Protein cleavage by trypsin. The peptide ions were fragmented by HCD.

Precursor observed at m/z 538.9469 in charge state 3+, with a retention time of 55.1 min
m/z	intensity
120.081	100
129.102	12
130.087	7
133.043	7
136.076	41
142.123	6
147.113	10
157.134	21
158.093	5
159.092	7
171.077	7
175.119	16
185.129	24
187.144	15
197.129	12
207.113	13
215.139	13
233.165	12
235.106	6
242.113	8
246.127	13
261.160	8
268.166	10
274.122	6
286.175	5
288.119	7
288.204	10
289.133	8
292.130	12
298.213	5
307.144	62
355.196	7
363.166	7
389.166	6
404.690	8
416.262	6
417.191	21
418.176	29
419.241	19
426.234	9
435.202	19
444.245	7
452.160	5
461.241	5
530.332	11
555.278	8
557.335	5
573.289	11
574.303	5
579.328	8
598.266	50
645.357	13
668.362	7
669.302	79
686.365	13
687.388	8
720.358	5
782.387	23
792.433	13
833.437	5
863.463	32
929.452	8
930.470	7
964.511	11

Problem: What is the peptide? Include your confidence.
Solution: IALTSAEFLAYQC(cam)K, confident, 99%

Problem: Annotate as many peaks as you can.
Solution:
y1: 147.11
y2: 307.14
y3: 435.20
y4: 598.27
y5: 669.30
y6: 782.39
y7: 929.45
b2: 185.13
b3: 298.21
b6: 557.34
b8: 833.44
y1-H2O: 129.10
y1-NH3: 130.09
y2-H2O: 289.13
y3-H2O: 417.19
y3-NH3: 418.18
b7-H2O: 668.36
a2: 157.13
LT-CO internal: 187.14
LT-H2O internal: 197.13
AY-CO internal: 207.11
LT internal: 215.14
FL-CO internal: 233.17
AY internal: 235.11
FL internal: 261.16
ALT-H2O internal: 268.17
ALT internal: 286.18
SAE internal: 288.12
YQ internal: 292.13
AYQ internal: 363.17
TSAE internal: 389.17
YQC(cam) internal: 452.16
AEFL internal: 461.24
F immonium: 120.08
C(cam) immonium: 133.04
Y immonium: 136.08

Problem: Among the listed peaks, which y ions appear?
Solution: y1, y2, y3, y4, y5, y6 and y7.

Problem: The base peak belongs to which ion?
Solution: For m/z 120.081, the assignment is F immonium: the immonium ion of phenylalanine.

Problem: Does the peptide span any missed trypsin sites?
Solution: Zero.

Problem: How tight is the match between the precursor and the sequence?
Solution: The error is +4.0 ppm relative to the theoretical m/z of 538.9447.